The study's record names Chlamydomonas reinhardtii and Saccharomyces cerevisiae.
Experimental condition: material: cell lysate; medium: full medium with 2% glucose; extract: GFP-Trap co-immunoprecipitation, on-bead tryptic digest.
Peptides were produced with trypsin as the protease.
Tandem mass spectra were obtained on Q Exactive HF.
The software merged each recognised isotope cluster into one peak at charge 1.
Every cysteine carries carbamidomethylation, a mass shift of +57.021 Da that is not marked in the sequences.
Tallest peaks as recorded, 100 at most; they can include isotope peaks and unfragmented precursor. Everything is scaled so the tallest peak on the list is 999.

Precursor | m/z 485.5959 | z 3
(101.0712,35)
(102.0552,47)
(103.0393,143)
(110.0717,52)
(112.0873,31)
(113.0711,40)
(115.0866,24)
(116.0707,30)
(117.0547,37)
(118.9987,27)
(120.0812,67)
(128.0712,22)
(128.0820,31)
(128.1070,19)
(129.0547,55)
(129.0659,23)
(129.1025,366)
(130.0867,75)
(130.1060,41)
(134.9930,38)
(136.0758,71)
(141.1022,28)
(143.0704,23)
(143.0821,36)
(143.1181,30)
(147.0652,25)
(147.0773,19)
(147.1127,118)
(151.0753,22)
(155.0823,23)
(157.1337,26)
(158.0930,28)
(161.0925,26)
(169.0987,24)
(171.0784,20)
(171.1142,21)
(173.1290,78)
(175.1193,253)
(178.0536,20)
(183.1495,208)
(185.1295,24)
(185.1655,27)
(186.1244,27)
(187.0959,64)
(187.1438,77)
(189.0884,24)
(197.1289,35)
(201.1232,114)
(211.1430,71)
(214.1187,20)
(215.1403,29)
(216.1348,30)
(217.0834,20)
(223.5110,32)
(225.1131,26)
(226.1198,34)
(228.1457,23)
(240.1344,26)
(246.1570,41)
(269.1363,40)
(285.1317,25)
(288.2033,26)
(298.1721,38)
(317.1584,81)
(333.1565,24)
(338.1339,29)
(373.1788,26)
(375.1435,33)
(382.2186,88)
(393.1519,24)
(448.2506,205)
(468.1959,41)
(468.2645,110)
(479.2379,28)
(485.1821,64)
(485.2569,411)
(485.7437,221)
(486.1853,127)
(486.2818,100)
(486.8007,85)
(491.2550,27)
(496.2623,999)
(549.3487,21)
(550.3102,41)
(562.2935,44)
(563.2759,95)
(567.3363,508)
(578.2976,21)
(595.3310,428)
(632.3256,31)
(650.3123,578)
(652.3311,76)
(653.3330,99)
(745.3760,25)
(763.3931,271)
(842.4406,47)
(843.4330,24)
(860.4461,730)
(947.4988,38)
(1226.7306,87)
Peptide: RAPGNVPLSDTTAR (confidence 99%)
Modifications: none | Monoisotopic mass: 1453.7637 Da | Precursor error: +1.5 ppm | Intensity explained: 58% | Protein: Elongator complex protein 4 (ELP4, Q02884) | Protein positions: 39-52 | Order taken from the database: R1-A2, P3-G4
Identified fragments: 175.1193 is y1; 246.1570 is y2; 448.2506 is y4; 563.2759 is y5; 650.3123 is y6; 763.3931 is y7; 860.4461 is y8; 228.1457 is b2; 382.2186 is b4; 496.2623 is b5; 595.3310 is b6; 298.1721 is b6^2+; 158.0930 is y1-NH3; 745.3760 is y7-H2O; 842.4406 is y8-H2O; 479.2379 is b5-NH3; 578.2976 is b6-NH3; 632.3256 is b13-NH3^2+; 468.2645 is a5; 567.3363 is a6; 141.1022 is internal AP-CO; 155.0823 is internal PG; 169.0987 is internal AP; 173.1290 is internal LS-CO; 183.1495 is internal PL-CO; 186.1244 is internal NV-CO; 189.0884 is internal DT-CO; 197.1289 is internal VP; 201.1232 is internal LS; 211.1430 is internal PL; 214.1187 is internal NV; 217.0834 is internal DT; 226.1198 is internal APG; 112.0873 is immonium R-NH3